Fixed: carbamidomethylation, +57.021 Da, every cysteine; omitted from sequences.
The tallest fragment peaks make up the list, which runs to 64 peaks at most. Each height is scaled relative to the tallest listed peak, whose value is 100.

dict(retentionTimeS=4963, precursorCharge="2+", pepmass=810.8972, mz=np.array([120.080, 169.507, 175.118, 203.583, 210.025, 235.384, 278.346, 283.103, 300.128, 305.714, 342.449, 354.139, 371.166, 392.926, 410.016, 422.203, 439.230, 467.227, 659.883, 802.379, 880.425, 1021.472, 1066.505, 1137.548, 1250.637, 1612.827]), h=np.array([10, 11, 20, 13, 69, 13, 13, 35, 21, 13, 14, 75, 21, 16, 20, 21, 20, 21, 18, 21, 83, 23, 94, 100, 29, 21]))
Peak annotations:
ion	m/z
y1 +R	175.118
y9	880.425
y10 +W	1066.505
y11 +A	1137.548
y12 +L	1250.637
b3 +QGN	300.128
b4 +A	371.166
b3-NH3	283.103
b4-NH3	354.139
b5-NH3	467.227
parent-NH3^2	802.379
imm F	120.080
Shortlist:
1) QGNALAWATSGGQGFR (confidence 90%)
Modified residues: none
Elemental formula: C70H105N23O22
Mass error: -0.4 ppm
Matched intensity: 65%
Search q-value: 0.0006
Observed mass: 1619.780 Da
Order not fixed by the main ion series: Q1-N3, A8-F15

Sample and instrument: Seawater sequentially filtered (10, 3, 0.2 µm); 0.2 µm filter proteins extracted, TCA precipitated, SDS-PAGE separated into 20 gel slices, in-gel trypsin digestion; label-free LC-MS/MS on Q Exactive. Recorded for this sample: organism: bacterioplankton community (unclassified bacteria); material: seawater, 0.2-3 µm filter fraction (free-living bacteria); setting: coastal North Sea, 1 m depth, spring phytoplankton bloom; time: sampling day 7; time of day: 9 pm (late); fraction: gel slice 20. The protease used was trypsin. The peptide ions were fragmented by HCD; the mass spectrometer was Q Exactive.